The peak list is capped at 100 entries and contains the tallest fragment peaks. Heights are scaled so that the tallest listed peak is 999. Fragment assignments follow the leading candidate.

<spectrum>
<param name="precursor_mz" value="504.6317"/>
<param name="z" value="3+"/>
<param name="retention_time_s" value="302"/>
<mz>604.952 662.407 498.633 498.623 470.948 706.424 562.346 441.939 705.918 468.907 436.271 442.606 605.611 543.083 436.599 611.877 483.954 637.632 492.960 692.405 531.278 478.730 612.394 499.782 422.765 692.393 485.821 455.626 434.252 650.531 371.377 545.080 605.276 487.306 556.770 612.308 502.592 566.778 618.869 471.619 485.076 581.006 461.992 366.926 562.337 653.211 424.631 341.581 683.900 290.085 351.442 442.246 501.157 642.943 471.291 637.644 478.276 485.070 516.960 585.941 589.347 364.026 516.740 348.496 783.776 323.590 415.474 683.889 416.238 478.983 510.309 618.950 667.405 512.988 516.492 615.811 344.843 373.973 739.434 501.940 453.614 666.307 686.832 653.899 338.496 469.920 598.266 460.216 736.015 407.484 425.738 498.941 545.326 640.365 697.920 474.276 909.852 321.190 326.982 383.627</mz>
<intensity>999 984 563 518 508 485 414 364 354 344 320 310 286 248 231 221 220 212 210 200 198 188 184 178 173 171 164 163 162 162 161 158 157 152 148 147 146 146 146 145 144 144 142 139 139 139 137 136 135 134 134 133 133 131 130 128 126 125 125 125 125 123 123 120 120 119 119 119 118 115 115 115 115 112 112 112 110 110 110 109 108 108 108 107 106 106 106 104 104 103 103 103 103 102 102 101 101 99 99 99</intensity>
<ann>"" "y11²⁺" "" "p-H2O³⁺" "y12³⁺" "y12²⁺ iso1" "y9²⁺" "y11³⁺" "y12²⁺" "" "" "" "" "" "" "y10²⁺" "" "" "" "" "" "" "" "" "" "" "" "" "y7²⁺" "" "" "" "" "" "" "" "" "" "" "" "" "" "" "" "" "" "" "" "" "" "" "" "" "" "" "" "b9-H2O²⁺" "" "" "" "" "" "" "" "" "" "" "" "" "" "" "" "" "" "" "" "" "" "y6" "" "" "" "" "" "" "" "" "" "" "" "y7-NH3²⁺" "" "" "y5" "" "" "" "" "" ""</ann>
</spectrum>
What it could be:
#1 TSTVKKQVTKTYK [very high, 99%]
Theoretical neutral mass: 1510.8719 Da; Explained intensity: 24%; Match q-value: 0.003; From protein: Fibrinogen alpha chain (Fga, E9PV24); Species: Mus musculus

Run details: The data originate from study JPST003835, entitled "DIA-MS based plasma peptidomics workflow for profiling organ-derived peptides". Derived from Mus musculus. Sample conditions: material: plasma; extract: endogenous peptide extract. A protease was not used on the sample before the peptides were measured. Mass spectrometer: timsTOF HT.